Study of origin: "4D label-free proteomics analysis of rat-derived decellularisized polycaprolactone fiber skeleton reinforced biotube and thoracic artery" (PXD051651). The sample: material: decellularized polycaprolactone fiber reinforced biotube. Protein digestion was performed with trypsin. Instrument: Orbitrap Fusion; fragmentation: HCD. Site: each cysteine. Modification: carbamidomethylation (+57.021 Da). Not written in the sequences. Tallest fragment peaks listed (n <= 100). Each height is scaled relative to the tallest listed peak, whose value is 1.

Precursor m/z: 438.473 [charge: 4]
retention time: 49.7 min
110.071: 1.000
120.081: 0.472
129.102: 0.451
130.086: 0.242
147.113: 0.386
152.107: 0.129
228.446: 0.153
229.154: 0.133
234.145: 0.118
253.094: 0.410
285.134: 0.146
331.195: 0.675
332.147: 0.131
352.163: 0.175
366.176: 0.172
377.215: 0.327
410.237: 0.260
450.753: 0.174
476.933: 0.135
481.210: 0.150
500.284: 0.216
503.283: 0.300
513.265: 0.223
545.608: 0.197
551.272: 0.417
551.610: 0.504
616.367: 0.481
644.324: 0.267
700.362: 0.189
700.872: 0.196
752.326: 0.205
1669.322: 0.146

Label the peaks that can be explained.
mz,ion
147.113,y(1)
234.145,y(2)
331.195,y(3)
503.283,y(5)
616.367,y(6)
377.215,y(7)^2+
450.753,y(8)^2+
500.284,y(9)^2+
700.362,y(13)^2+
551.272,y(15)^3+
352.163,b(3)
752.326,b(7)
129.102,y(1)-H2O
130.086,y(1)-NH3
253.094,int DH
285.134,int FH
366.176,int DHL
110.071,Imm-H
120.081,Imm-F
551.610,y(15)^3+ isotope

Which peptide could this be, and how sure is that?
VDHLDGDVFHITAPSK
Reliability: 99%

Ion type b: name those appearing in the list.
b3 and b7.